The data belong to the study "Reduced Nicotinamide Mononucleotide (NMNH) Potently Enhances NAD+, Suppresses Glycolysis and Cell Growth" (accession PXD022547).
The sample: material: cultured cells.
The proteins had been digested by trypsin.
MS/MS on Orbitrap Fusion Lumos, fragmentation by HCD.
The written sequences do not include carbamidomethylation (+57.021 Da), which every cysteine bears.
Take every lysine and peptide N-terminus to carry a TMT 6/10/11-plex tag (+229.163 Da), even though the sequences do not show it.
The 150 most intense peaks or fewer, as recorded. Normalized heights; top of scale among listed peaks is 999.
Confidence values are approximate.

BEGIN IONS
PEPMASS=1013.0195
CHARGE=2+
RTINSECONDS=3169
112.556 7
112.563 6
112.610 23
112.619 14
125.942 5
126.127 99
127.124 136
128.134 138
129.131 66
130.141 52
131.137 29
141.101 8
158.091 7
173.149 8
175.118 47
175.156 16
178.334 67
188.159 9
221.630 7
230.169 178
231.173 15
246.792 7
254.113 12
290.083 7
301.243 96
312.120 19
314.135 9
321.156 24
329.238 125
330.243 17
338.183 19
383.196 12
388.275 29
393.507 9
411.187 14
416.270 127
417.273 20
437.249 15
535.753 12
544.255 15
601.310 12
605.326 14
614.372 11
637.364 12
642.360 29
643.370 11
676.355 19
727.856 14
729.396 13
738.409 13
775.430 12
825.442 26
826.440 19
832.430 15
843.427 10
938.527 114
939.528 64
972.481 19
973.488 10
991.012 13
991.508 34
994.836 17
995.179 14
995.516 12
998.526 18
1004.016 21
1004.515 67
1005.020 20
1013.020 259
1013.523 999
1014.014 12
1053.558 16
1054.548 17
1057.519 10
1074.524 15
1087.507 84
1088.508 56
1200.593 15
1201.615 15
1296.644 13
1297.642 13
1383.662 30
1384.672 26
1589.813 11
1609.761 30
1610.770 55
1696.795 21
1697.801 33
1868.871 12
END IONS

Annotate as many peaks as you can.
126.127	reporter ion
127.124	reporter ion
128.134	reporter ion
129.131	reporter ion
130.141	reporter ion
131.137	reporter ion
158.091	y1-NH3
175.118	y1
230.169	whole tag
231.173	whole tag M+1
301.243	a1
314.135	int SPE
321.156	y2-NH3
329.238	b1
330.243	b1 M+1
338.183	y2
388.275	a2
416.270	b2
417.273	b2 M+1
437.249	y3
614.372	a4
637.364	y5
642.360	b4
729.396	b5
738.409	y6
825.442	y7
826.440	y7 M+1
843.427	b6
938.527	y8
939.528	y8 M+1
972.481	b7
973.488	b7 M+1
1004.016	p-H2O++
1004.515	p-NH3++
1005.020	p-NH3++ M+1
1013.020	p++
1053.558	y9
1087.507	b8
1088.508	b8 M+1
1200.593	b9
1296.644	y11
1297.642	y11 M+1
1383.662	y12
1384.672	y12 M+1
1609.761	y14
1610.770	y14 M+1
1696.795	y15
1697.801	y15 M+1

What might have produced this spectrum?
VSPESNEDISTTVVYR
Confidence: 0.99

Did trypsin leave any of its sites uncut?
No missed cleavages.

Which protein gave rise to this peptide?
Isoform 3 of Glutaminase kidney isoform, mitochondrial (GLS, O94925-3), residues 575 to 590.

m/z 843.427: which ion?
Ion: b6. m/z: 843.427. Corresponds to the first 6 residues (VSPESN), charge 1+.

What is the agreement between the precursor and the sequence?
The theoretical m/z is 1013.0205, which gives an error of -1.0 ppm.